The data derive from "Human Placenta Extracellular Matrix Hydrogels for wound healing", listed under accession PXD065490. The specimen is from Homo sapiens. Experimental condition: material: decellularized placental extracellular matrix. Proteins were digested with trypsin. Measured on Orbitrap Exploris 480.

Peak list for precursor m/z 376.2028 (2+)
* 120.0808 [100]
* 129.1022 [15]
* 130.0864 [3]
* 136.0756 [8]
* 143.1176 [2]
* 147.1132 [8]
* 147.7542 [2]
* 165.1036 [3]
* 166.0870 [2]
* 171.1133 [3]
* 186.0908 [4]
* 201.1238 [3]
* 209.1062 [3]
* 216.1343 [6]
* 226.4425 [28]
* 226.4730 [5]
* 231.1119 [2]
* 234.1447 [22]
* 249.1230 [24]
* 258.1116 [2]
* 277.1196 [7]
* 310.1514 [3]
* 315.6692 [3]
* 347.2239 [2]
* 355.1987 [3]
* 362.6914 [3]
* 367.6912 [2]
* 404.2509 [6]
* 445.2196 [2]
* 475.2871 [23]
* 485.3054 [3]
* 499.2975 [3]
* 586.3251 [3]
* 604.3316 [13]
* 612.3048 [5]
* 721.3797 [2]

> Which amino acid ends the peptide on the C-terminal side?
K, that is, lysine.

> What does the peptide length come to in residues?
The peptide has 7 residues.

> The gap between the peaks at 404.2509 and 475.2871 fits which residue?
Taking the difference yields 71.0362, in agreement with alanine (A), residue mass 71.0371.

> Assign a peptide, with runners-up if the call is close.
FEAGISK
Assignment confidence: 99%

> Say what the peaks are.
- imm(F), 120.0808
- y(1)-H2O+, 129.1022
- y(1)-NH3+, 130.0864
- int. GI-CO, 143.1176
- y(1)+, 147.1132
- int. GI, 171.1133
- int. IS, 201.1238
- y(2)-H2O+, 216.1343
- y(2)+, 234.1447
- a(2)+, 249.1230
- b(2)+, 277.1196
- y(3)+, 347.2239
- precursor-NH3++, 367.6912
- y(4)+, 404.2509
- y(5)+, 475.2871
- y(6)-H2O+, 586.3251
- y(6)+, 604.3316

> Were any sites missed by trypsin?
Count: 0.

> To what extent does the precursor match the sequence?
The mass error is -0.2 ppm, as the calculated m/z is 376.2029.

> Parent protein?
Elongation factor 1-alpha 1 (EEF1A1, P68104), residues 123 to 129 (not unique: other genes encoding it, 2).

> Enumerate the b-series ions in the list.
b2.